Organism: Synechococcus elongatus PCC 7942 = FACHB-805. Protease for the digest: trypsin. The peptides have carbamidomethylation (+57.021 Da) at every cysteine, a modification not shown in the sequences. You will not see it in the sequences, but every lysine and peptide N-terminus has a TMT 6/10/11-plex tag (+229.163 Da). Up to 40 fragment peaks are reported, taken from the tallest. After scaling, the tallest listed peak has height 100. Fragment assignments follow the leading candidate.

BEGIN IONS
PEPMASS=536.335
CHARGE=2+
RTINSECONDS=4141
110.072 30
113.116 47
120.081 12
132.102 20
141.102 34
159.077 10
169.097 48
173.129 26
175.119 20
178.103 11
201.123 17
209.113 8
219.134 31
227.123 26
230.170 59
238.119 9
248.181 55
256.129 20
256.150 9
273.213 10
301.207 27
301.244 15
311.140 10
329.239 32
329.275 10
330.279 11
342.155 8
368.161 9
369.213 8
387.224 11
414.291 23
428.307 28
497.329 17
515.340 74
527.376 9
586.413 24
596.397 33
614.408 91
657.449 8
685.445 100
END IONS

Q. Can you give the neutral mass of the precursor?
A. 1070.655 Da, obtained as 2 × (m/z − 1.00728).

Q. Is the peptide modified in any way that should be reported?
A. Nope.

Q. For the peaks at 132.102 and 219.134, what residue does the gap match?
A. Peak-to-peak difference 87.032; matches serine (S), residue mass 87.032.

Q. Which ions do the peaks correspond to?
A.
- y1, 132.102
- y2, 219.134
- y4, 387.224
- b1, 329.239
- b2, 428.307
- b3, 515.340
- b4, 614.408
- b5, 685.445
- y2-H2O, 201.123
- y4-H2O, 369.213
- b3-H2O, 497.329
- b4-H2O, 596.397
- a1, 301.244
- a4, 586.413
- a5, 657.449
- internal-AP-CO, 141.102
- internal-AS, 159.077
- internal-AP, 169.097
- internal-PAS-H2O, 238.119
- internal-PAS, 256.129
- tag ion, 230.170

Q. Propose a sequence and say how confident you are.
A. {"VVSVAPASL": 0.99}

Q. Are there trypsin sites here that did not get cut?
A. No missed sites.

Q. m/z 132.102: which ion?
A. m/z 132.102 is assigned as y1, that is, the last residue (L), charge 1+.

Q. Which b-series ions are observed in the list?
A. b1, b2, b3, b4 and b5.

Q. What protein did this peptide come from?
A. Phycobilisome rod linker polypeptide (Synpcc7942_1050, Q31PD9), residues 281 to 289 (shared; other genes: 1).